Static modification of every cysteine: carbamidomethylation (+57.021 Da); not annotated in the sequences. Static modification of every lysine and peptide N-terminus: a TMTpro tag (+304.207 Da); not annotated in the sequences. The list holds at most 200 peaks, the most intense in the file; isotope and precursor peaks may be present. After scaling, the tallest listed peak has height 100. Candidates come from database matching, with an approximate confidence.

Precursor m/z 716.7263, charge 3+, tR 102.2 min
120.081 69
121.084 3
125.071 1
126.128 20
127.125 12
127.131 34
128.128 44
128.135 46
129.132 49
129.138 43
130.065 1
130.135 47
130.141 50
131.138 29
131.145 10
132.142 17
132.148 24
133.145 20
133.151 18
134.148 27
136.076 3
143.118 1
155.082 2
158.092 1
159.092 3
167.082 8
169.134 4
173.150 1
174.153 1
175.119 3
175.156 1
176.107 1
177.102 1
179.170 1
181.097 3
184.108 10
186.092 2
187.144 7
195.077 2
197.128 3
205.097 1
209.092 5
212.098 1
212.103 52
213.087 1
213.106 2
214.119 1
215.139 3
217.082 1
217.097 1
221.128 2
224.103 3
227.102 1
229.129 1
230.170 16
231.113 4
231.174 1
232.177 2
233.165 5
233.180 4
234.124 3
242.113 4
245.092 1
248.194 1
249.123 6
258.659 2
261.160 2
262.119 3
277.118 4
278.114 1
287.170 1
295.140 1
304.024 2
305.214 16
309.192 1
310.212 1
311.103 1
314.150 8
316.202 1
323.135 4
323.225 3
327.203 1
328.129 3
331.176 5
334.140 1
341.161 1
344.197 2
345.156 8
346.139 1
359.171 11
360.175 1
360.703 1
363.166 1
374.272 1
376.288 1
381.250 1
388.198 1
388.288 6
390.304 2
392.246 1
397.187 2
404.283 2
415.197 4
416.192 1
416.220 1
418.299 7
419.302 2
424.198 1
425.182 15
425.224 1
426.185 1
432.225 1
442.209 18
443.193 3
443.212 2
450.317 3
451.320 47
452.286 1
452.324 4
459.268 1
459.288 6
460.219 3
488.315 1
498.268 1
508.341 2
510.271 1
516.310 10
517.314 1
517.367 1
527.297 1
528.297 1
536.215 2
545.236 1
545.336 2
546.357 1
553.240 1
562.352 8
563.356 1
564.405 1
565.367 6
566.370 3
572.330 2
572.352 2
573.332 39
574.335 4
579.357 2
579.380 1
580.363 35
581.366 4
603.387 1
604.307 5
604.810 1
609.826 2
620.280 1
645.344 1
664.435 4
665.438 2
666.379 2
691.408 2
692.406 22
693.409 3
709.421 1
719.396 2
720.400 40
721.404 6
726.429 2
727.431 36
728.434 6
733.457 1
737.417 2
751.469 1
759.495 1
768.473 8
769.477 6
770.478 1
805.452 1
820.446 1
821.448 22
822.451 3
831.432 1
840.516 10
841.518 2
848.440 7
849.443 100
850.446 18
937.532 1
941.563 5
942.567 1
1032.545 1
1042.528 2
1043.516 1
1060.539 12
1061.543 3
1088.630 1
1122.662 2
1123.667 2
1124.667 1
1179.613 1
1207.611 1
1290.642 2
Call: PGGGFEPNFTLFEK (0.99)
PTMs: only the fixed ones
Elemental formula: C89[13C]14H152N18[15N]4O27
Calculated monoisotopic mass: 2147.1548 Da
Error: +1.0 ppm
From protein: Glutathione peroxidase 1 (Gpx1, P04041)
Observed mass: 2147.157 Da
Residues whose order the peaks leave open: P1-G2, P7-N8
Annotated peaks:
451.320: y1
580.363: y2
727.431: y3
840.516: y4
941.563: y5
1088.630: y6
459.288: b2
516.310: b3
573.332: b4
720.400: b5
849.443: b6
1060.539: b8
1207.611: b9
562.352: y2-H2O
709.421: y3-H2O
831.432: b6-H2O
1042.528: b8-H2O
1043.516: b8-NH3
1290.642: b10-H2O
374.272: a1
488.315: a3
545.336: a4
692.406: a5
821.448: a6
1032.545: a8
1179.613: a9
177.102: int. GF-CO
184.108: int. PN-CO
187.144: int. TL-CO
197.128: int. TL-H2O
205.097: int. GF
209.092: int. EP-H2O
212.103: int. PN
215.139: int. TL
221.128: int. FT-CO
227.102: int. EP
231.113: int. FT-H2O
233.165: int. LF-CO
234.124: int. NF-CO
249.123: int. FT
261.160: int. LF
262.119: int. NF
277.118: int. FE
334.140: int. GFE
345.156: int. NFT-H2O
359.171: int. PNF
363.166: int. NFT
460.219: int. PNFT
120.081: immonium F
305.214: whole tag
126.128: reporter
127.125: reporter
127.131: reporter
128.128: reporter
128.135: reporter
129.132: reporter
129.138: reporter
130.135: reporter
130.141: reporter
131.138: reporter
131.145: reporter
132.142: reporter
132.148: reporter
133.145: reporter
133.151: reporter
134.148: reporter
121.084: immonium F iso1
213.106: int. PN iso1
360.175: int. PNF iso1
452.324: y1 iso1
517.314: b3 iso1
563.356: y2-H2O iso1
574.335: b4 iso1
581.366: y2 iso1
693.409: a5 iso1
721.404: b5 iso1
728.434: y3 iso1
822.451: a6 iso1
841.518: y4 iso1
850.446: b6 iso1
942.567: y5 iso1
1061.543: b8 iso1

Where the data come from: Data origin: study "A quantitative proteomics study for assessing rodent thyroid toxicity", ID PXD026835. Material from Rattus norvegicus was analysed. Sample details: strain: Wistar (RjHan:WI), male; material: liver; fraction: 1. The peptides come from proteins digested with trypsin. Precursors were fragmented using HCD; instrument: Q Exactive HF.